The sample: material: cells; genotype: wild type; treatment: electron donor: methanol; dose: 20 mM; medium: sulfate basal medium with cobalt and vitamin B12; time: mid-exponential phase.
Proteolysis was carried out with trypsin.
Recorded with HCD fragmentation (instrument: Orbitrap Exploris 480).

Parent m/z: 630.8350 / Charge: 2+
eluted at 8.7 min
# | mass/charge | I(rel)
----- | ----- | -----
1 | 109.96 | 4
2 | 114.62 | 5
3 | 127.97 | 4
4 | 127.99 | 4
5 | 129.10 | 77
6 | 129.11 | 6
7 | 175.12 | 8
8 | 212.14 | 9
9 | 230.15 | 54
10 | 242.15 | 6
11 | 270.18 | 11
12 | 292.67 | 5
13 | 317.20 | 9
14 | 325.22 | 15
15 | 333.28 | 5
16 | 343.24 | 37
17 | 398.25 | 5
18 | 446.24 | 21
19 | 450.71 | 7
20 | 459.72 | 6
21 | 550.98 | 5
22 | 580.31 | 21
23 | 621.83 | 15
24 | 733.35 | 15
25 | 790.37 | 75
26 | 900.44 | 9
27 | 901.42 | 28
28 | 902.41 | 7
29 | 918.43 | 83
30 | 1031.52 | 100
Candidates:
  TKIQGTADEAAR (confidence 0.99)
Mods: none; Backbone bonds with an ion: 8 of 11; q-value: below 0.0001; Protein match: LemA family protein (C3Y92_09785, A0A4P6HQI8); Precursor neutral mass: 1259.655 Da; Residues whose order the peaks leave open: T6-D8
Annotated peaks:
1031.52  y10
918.43  y9
790.37  y8
230.15  b2
343.24  b3
901.42  y9-NH3
446.24  y4
580.31  y11^2
733.35  y7
325.22  b3-H2O
621.83  prec-H2O^2
212.14  b2-H2O
900.44  y9-H2O
317.20  y3
175.12  y1
450.71  y9-H2O^2
129.11  Imm-R
242.15  int. IQ
459.72  y9^2